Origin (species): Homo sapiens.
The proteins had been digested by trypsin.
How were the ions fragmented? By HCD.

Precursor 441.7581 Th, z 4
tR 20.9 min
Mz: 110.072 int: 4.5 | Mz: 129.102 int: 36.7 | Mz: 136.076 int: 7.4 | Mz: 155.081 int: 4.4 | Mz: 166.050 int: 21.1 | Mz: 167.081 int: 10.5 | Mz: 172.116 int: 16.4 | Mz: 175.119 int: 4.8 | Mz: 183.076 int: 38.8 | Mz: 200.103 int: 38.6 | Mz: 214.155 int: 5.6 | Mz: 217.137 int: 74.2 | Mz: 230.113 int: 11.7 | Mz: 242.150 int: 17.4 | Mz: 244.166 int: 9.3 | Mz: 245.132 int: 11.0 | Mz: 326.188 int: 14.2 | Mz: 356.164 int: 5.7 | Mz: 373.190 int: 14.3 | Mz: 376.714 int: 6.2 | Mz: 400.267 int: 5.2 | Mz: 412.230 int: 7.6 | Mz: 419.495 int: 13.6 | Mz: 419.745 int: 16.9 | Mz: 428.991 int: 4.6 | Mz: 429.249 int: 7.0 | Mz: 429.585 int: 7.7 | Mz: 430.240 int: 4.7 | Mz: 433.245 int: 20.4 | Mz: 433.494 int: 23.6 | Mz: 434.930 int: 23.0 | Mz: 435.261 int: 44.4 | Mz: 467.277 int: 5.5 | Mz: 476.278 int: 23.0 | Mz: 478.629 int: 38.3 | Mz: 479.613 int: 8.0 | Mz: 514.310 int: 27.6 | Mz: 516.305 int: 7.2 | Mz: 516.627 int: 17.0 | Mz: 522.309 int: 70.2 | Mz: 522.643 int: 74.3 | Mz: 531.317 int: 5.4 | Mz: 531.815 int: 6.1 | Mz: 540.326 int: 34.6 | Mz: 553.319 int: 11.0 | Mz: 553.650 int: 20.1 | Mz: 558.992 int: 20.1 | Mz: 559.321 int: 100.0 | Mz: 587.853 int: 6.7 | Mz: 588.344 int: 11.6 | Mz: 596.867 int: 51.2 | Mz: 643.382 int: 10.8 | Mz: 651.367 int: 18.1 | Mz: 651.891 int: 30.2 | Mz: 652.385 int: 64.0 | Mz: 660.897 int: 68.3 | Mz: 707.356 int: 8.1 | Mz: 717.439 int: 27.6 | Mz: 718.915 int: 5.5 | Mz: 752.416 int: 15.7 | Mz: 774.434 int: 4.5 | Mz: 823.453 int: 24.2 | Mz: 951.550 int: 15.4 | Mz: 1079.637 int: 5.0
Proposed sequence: AQMIQIKKATHNRPK
Confidence: almost certain
Mods: none
Monoisotopic mass: 1762.9988 Da
Mass error: +2.5 ppm
Bonds covered: 12 of 14
Source protein: Interferon-induced protein with tetratricopeptide repeats 5 (IFIT5, Q13325)
Organism: Homo sapiens
Order taken from the database: A1-Q2, P14-K15
Matched peaks:
ion	m/z
y2	244.166
y3	400.267
y4	514.310
y5	651.367
y5^2+	326.188
y6	752.416
y6^2+	376.714
y7	823.453
y7^2+	412.230
y8	951.550
y8^2+	476.278
y9	1079.637
y9^2+	540.326
y10^2+	596.867
y11^2+	660.897
y12^2+	717.439
y12^3+	478.629
y13^3+	522.309
b2	200.103
y1-H2O	129.102
y8-H2O^2+	467.277
y9-H2O^2+	531.317
y9-NH3^2+	531.815
y11-H2O^2+	651.891
y11-NH3^2+	652.385
b2-NH3	183.076
internal-IQ-CO	214.155
internal-MI-CO	217.137
internal-IQ	242.150
internal-MI	245.132
internal-QMI	373.190
imm. H	110.072
y13^3+ isotope	522.643